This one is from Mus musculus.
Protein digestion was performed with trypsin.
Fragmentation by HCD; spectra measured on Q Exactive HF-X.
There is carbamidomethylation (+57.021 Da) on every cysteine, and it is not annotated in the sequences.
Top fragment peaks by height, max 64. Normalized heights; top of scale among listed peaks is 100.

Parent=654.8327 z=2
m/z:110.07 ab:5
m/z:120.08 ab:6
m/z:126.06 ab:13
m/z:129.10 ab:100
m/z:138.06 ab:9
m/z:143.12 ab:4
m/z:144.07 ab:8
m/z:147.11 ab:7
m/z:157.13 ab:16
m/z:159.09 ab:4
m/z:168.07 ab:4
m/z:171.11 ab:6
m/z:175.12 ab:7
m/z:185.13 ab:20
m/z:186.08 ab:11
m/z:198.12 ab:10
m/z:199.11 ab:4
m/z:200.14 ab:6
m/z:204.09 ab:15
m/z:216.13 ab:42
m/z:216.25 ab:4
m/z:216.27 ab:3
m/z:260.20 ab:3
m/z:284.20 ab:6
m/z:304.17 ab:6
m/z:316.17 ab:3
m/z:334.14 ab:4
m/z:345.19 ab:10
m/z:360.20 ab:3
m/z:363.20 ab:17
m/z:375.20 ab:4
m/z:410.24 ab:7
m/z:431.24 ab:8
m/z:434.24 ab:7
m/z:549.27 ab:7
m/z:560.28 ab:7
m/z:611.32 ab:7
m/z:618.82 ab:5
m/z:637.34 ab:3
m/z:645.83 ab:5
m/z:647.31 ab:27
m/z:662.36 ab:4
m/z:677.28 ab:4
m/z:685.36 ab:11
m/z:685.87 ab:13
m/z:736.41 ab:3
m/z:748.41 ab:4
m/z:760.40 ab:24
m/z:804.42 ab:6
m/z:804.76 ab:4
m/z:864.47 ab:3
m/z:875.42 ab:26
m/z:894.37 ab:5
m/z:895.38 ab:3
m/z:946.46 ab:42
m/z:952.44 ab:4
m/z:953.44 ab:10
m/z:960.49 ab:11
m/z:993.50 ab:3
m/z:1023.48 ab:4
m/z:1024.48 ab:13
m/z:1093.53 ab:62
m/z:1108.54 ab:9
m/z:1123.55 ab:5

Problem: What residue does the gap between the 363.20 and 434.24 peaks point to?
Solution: Subtraction gives 71.04, which matches the residue mass of alanine (A) (71.04).

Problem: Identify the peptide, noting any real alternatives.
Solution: SKFADLSEAANR
Confidence in the match: almost certain

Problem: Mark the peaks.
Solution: 120.08 imm F, 175.12 y1, 198.12 b2-H2O, 199.11 b2-NH3, 216.13 b2, 334.14 internal-FAD, 345.19 b3-H2O, 360.20 y3, 363.20 b3, 431.24 y4, 434.24 b4, 549.27 b5, 560.28 y5, 611.32 y11(2+), 645.83 precursor-H2O(2+), 647.31 y6, 760.40 y7, 875.42 y8, 946.46 y9, 1093.53 y10

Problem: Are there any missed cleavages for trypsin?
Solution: Yes, 1: after K2.

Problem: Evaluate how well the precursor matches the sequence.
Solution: The error is +3.0 ppm relative to the theoretical m/z of 654.8308.